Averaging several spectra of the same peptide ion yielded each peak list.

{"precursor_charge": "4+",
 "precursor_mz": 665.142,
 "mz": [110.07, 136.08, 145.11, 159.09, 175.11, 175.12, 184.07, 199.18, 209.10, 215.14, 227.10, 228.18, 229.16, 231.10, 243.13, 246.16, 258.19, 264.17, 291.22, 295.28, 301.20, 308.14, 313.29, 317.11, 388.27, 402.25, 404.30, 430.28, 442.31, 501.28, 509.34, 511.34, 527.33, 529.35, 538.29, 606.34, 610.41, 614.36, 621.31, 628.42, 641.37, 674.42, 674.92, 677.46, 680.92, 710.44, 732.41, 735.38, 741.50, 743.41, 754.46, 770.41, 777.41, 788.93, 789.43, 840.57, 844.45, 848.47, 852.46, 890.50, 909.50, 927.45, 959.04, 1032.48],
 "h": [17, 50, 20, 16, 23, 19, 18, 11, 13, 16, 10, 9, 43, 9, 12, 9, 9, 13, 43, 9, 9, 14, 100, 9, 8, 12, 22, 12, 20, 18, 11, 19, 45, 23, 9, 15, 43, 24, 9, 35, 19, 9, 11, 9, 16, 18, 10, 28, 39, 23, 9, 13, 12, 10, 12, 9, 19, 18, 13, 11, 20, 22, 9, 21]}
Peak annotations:
- 175.12: y1 +R
- 246.16: y2 +A
- 430.28: y4 +AI
- 527.33: y5 +P
- 264.17: y5^2
- 641.37: y6 +N
- 770.41: y7 +E
- 788.93: y12^2
- 909.50: y14^2 +LQ
- 959.04: y15^2 +V
- 258.19: b1 +[iTRAQ4plex]-I
- 442.31: b3 +LA
- 529.35: b4 +S
- 628.42: b5 +V
- 741.50: b6 +L
- 840.57: b7 +V
- 677.46: b10^2 +LQK[iTRAQ4plex]
- 844.45: y13-17^2
- 511.34: b4-18
- 610.41: b5-18
- 136.08: immonium Y
- 145.11: intact tag
- 789.43: y12^2 isotope
Candidate peptides: {"[iTRAQ4plex]-ILASVLVLQK[iTRAQ4plex]LEEYENPAIAR": "near certain"}
Elemental formula: C116[13C]6H205N29[15N]2O34
Backbone bonds with an ion: 14 of 20

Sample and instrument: The biological source of the sample is Plasmodium falciparum. MS/MS fragmentation: HCD.